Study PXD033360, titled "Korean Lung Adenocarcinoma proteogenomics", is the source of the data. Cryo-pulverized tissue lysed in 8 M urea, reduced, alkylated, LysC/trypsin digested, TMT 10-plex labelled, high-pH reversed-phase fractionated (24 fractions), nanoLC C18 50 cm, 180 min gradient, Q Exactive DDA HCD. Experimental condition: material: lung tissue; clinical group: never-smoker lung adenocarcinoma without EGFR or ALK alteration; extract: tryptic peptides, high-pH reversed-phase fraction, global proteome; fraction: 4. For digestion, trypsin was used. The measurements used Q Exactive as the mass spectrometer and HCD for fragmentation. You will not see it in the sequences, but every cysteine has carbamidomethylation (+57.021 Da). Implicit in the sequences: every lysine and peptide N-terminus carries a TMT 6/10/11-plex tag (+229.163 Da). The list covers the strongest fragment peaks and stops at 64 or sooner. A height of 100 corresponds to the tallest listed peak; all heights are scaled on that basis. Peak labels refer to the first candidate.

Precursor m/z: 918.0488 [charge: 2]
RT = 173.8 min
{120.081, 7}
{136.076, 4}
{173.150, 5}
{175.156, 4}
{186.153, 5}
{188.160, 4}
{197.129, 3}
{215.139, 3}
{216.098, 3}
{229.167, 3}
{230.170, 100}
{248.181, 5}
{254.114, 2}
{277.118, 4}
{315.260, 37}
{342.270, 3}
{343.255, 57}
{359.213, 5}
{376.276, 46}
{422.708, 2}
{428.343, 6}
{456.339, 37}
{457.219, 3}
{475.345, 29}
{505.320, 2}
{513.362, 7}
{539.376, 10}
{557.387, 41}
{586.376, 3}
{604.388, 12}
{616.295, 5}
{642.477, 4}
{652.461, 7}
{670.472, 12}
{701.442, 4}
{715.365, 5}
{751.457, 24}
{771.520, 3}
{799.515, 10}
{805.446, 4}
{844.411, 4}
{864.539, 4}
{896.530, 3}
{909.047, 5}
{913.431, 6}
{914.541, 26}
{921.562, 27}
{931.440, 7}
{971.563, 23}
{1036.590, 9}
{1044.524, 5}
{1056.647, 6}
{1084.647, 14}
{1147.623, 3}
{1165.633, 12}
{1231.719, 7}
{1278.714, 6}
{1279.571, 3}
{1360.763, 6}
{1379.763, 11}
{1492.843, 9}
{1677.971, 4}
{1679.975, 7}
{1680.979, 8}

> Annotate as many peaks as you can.
whole tag = 230.170, b_1 = 343.255, y_1 = 376.276, b_3 = 557.387, a_1 = 315.260, b_2 = 456.339, y_2 = 475.345, y_6 = 921.562, b_6 = 914.541, y_4 = 751.457, b_7 = 971.563, b_8 = 1084.647, y_3 = 604.388, y_8 = 1165.633, b_4 = 670.472, y_10 = 1379.763, b_5 = 799.515, b_3-H2O = 539.376, y_7 = 1036.590, y_11 = 1492.843, imm. F = 120.081, b_4-H2O = 652.461, b_9 = 1231.719, y_9 = 1278.714, b_10 = 1360.763, a_8 = 1056.647, a_2 = 428.343, prec-H2O++ = 909.047, a_4 = 642.477, int. FE = 277.118, y_5 = 864.539, y_3-H2O = 586.376, int. LT = 215.139, y_8-H2O = 1147.623, b_6-H2O = 896.530, int. LT-H2O = 197.129, a_5 = 771.520

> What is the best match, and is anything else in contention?
ILTIEDGIFEVK
ID confidence: 99%
Could also be: none close

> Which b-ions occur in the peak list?
b1, b2, b3, b4, b5, b6, b7, b8, b9 and b10.

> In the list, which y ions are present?
y1, y2, y3, y4, y5, y6, y7, y8, y9, y10 and y11.